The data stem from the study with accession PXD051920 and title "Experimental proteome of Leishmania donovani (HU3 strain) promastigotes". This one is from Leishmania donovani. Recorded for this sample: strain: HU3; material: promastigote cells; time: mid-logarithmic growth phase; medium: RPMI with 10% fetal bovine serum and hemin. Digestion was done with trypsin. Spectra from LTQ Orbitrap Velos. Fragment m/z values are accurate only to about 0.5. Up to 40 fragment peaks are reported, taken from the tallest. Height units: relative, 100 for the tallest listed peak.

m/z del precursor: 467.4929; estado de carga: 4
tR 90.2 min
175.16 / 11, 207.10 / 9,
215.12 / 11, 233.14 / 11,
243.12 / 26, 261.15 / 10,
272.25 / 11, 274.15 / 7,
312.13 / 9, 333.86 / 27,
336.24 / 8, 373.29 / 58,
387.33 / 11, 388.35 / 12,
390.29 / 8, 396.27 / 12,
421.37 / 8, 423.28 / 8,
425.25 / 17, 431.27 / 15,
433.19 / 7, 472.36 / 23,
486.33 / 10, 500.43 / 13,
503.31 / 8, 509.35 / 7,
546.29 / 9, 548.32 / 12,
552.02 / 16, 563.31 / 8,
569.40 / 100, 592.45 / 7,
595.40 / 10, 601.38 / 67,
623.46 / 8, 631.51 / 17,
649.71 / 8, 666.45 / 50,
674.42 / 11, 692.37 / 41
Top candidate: YSHAC(cam)C(cam)HSVVPPVLLK
How sure: 99%
PTMs: carbamidomethylation on C5 and carbamidomethylation on C6
Molecular formula: C83H131N23O22S2
Monoisotopic mass: 1865.9280 Da
Bonds covered: 6 of 15
Measured neutral mass: 1865.942 Da
Order not fixed by the main ion series: Y1-C6, H7-V9, L14-K16
Explained peaks:
569.40,y(5)+
601.38,b(10)++
373.29,y(3)+
666.45,y(6)+
333.86,y(6)++
472.36,y(4)+
552.02,b(9)++
233.14,b(2)-H2O+
649.71,b(11)++
390.29,b(6)++
592.45,b(10)-H2O++